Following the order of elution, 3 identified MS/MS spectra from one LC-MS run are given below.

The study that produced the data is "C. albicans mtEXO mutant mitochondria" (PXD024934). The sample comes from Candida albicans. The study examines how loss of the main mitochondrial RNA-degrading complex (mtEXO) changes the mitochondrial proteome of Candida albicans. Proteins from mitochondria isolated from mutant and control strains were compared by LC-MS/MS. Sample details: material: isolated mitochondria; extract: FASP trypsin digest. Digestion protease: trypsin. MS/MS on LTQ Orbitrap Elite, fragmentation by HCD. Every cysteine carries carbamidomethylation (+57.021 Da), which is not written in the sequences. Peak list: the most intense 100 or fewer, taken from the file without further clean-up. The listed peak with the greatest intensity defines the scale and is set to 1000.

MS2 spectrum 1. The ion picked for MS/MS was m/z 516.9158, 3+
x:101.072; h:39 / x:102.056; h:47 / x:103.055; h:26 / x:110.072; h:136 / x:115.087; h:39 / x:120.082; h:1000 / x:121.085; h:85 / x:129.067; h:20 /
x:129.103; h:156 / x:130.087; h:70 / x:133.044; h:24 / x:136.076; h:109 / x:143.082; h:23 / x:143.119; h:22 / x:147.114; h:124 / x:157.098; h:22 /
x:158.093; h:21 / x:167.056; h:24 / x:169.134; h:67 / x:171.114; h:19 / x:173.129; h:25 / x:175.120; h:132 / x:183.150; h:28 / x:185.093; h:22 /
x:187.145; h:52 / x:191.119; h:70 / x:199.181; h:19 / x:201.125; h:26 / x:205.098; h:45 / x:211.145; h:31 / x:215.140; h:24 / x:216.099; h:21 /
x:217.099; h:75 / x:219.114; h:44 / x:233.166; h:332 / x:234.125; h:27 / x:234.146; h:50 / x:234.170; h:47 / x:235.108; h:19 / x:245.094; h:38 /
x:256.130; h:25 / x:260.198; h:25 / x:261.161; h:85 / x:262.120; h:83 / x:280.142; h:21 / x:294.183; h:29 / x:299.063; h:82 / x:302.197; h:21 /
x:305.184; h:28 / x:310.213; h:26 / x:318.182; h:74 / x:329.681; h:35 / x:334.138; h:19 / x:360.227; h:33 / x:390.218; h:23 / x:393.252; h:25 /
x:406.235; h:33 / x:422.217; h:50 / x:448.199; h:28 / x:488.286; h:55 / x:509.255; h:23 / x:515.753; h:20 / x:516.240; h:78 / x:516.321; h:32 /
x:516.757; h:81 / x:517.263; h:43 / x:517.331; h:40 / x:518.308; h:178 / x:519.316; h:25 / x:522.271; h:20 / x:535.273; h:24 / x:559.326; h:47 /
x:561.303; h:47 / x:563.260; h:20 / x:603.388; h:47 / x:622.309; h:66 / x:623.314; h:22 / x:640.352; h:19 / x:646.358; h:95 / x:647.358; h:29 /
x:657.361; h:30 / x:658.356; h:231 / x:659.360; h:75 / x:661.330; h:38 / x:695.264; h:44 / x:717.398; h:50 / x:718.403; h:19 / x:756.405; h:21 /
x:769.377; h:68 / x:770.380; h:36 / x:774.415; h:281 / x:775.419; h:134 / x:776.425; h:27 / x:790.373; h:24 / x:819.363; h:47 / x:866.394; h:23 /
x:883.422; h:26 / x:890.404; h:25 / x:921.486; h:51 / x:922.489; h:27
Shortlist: {"YFHSCPVPSAVER": "very high, 99%"}
PTMs: only the fixed ones
Neutral mass: 1547.726 Da
Fragment matches: imm F = 120.082, y6 = 658.356, imm H = 110.072, y1 = 175.120, imm Y = 136.076, imm F isotope = 121.085, y6 isotope = 659.360, imm E = 102.056, y5 = 561.303, b5 = 695.264, y6^2 = 329.681, internal-PVP = 294.183, b3 = 448.199, internal-PSA = 256.130, imm C(cam) = 133.044, y1-17 = 158.093

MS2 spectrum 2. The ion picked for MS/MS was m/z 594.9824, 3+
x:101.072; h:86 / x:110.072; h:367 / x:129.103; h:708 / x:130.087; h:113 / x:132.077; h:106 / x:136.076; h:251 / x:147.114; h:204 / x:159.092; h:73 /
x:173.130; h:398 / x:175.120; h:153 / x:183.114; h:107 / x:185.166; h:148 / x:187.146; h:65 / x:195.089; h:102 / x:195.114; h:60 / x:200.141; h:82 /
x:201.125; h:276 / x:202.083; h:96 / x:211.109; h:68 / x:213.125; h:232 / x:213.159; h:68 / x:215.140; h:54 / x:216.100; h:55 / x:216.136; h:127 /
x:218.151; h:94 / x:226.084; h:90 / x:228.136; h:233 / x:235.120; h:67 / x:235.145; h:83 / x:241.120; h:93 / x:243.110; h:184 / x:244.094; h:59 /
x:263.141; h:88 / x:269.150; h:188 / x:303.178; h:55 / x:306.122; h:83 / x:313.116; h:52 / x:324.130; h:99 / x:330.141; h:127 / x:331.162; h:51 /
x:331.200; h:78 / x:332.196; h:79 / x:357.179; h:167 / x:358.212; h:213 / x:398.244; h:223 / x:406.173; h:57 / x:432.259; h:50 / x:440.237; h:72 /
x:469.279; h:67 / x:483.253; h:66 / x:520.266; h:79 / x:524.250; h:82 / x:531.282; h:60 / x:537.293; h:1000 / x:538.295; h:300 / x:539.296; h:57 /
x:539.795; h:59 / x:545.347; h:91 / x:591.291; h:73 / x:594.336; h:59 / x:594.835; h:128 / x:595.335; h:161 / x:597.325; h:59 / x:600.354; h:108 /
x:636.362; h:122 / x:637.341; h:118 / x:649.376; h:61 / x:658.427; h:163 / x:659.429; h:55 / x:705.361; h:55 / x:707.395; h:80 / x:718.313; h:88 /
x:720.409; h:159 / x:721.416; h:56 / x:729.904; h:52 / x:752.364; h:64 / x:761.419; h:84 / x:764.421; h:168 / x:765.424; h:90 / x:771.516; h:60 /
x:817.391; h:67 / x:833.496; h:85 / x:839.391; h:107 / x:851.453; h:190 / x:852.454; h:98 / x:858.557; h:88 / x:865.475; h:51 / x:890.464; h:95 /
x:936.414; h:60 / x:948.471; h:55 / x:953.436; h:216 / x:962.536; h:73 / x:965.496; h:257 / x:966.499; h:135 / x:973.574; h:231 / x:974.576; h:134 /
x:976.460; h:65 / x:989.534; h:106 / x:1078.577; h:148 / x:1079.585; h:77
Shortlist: {"LSNQYVINSGAVPHQR": "very high, 99%"}
PTMs: none
Neutral mass: 1781.925 Da
Fragment matches: y4 = 537.293, a2 = 173.130, imm H = 110.072, y4 isotope = 538.295, b2 = 201.125, y9 = 965.496, imm Y = 136.076, internal-GAV = 228.136, y8 = 851.453, y4^2 = 269.150, y7 = 764.421, y1 = 175.120, y10 = 1078.577, y9 isotope = 966.499, internal-SNQ = 330.141, y5 = 636.362, b2-18 = 183.114, y8 isotope = 852.454, y7 isotope = 765.424, imm Q = 101.072, y6 = 707.395, y4-17 = 520.266, y10 isotope = 1079.585, y3 = 440.237, y9^2 = 483.253, y10-17^2 = 531.282, y10^2 = 539.795, y4 2nd isotope = 539.296, internal-NQY = 406.173, y9-17 = 948.471, b6 = 705.361, internal-SGA = 216.100, y2 = 303.178
Further peaks fit a co-eluting peptide: HGEPPEAVVHQPWVAK/3 at m/z 594.31, with y1 = 147.114, b2 = 195.089, y2 = 218.151, b3 = 324.130, y5 = 600.354, b8 = 817.391, y7 = 865.475

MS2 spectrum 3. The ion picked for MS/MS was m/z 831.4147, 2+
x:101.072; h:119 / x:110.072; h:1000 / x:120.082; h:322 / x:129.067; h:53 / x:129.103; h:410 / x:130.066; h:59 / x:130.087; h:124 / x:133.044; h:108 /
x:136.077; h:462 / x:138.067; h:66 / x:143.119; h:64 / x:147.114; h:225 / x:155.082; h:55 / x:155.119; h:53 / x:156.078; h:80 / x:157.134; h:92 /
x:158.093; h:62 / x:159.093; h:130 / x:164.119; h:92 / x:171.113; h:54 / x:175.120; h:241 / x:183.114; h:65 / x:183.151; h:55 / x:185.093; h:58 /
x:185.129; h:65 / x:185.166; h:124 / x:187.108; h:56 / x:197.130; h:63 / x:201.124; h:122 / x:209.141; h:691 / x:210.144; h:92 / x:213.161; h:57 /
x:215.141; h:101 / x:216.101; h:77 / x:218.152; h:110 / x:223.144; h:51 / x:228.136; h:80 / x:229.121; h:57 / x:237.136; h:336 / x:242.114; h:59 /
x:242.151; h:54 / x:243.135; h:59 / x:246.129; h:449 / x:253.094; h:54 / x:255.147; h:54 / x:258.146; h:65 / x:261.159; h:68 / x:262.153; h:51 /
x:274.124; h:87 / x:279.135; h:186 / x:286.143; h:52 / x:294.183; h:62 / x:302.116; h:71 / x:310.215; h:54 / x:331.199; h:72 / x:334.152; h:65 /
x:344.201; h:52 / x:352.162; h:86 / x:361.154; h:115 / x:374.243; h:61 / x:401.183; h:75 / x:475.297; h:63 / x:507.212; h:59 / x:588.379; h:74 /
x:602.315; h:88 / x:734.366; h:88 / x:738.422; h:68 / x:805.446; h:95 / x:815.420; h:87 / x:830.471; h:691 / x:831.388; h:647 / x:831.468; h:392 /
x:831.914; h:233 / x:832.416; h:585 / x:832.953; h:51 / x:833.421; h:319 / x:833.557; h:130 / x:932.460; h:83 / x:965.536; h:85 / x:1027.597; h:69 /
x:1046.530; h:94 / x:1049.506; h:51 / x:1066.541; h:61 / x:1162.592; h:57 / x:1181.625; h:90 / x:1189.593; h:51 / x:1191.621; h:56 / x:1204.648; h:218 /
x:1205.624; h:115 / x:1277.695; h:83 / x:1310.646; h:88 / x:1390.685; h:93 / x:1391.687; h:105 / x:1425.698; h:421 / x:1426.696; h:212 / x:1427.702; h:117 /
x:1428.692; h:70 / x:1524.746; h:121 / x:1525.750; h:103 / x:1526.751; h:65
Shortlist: {"HVDETDNLYSLISR": "very high, 99%"}
PTMs: none
Neutral mass: 1660.815 Da
Fragment matches: imm H = 110.072, a2 = 209.141, imm Y = 136.077, y12 = 1425.698, b2 = 237.136, y1 = 175.120, y12 isotope = 1426.696, y13 = 1524.746, y12 2nd isotope = 1427.702, y13 isotope = 1525.750, a2 isotope = 210.144, y10 = 1181.625, b3 = 352.162, y8 = 965.536, y6 = 738.422, y13 2nd isotope = 1526.751, b3-18 = 334.152, y1-17 = 158.093, y2 = 262.153